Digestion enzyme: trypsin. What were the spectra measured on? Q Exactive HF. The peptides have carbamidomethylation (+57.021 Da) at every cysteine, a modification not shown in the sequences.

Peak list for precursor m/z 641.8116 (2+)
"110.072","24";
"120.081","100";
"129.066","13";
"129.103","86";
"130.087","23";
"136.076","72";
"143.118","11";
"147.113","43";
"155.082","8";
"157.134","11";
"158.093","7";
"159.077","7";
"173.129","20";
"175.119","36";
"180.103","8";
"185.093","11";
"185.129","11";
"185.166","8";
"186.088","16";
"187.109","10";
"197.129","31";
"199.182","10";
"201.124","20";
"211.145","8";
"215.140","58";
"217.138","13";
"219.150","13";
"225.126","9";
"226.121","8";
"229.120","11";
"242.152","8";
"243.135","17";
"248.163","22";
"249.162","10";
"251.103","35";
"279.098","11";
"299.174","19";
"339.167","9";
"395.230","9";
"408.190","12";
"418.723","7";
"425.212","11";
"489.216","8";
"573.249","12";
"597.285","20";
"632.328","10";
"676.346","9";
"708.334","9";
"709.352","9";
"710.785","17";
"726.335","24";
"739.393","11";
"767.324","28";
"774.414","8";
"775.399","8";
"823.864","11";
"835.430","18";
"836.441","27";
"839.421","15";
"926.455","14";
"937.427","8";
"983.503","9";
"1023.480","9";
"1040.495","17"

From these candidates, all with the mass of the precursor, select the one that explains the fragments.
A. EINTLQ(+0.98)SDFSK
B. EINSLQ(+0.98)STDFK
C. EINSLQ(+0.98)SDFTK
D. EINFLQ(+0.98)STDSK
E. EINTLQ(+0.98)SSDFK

The answer is C, EINSLQ(+0.98)SDFTK. b and y ions matched in the spectrum: 4 for A, 7 for B, 9 for C, 4 for D and 4 for E.

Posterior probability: 99%
Fragment annotation:
- immonium F, 120.081
- y1-H2O, 129.103
- a2, 215.140
- y1, 147.113
- y6, 726.335
- y1-NH3, 130.087
- y2, 248.163
- y5, 597.285
- y9, 1040.495
- b2, 243.135
- y7, 839.421
- y8, 926.455
- b2-H2O, 225.126
- y3, 395.230
- y6-H2O, 708.334
- y9-NH3, 1023.480
- b3-H2O, 339.167